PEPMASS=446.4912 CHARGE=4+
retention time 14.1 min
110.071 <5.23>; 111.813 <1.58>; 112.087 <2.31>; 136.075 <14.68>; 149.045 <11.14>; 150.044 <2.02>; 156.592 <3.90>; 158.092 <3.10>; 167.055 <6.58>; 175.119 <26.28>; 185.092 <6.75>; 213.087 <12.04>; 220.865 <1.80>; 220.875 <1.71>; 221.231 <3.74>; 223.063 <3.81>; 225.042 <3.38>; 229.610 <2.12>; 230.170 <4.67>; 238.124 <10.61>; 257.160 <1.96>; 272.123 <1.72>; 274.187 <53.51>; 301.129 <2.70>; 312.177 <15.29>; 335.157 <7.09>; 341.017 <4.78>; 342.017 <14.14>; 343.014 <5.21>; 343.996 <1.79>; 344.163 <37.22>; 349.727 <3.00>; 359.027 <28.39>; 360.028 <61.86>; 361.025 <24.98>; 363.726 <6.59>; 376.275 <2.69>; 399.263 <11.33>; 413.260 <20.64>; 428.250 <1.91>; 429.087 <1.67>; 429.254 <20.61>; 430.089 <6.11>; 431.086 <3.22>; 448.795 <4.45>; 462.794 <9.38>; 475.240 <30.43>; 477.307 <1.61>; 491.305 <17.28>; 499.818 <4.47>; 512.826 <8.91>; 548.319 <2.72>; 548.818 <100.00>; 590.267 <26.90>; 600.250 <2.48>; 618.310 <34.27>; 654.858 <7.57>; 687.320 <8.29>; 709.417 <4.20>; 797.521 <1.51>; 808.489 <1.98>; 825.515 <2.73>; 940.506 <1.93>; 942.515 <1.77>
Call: [+229.1629]-TRPAAVVGDPDYHR [very strong]
Elemental formula: C75[13C]4H124N23[15N]O23; Backbone bonds with an ion: 9 of 13; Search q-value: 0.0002; Protein: Formate dehydrogenase (DQK91_10885, A0A6P1ZG33); Location: 184-197; Order not shown by the fragments: T1-A5
Labelled peaks:
110.071  imm. H
112.087  imm. R-NH3
136.075  imm. Y
156.592  y2++
158.092  y1-NH3
175.119  y1
185.092  int. DP-CO
213.087  int. DP
229.610  y3-NH3++
230.170  tag ion
238.124  y3++
272.123  int. VGD
301.129  int. YH
312.177  y2
335.157  y5-H2O++
344.163  y5++
363.726  b5++
413.260  b6++
462.794  b7++
475.240  y3
491.305  b8++
548.818  b9++
590.267  y4
654.858  b11++
687.320  y5
709.417  b5-NH3
797.521  a6
808.489  b6-NH3
825.515  b6

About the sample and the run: Taxon: Oceanidesulfovibrio marinus. The sample: run type: fraction series; strain: CS1; material: cells. Digestion enzyme: trypsin. MS2 spectra: HCD, acquired on Q Exactive Plus.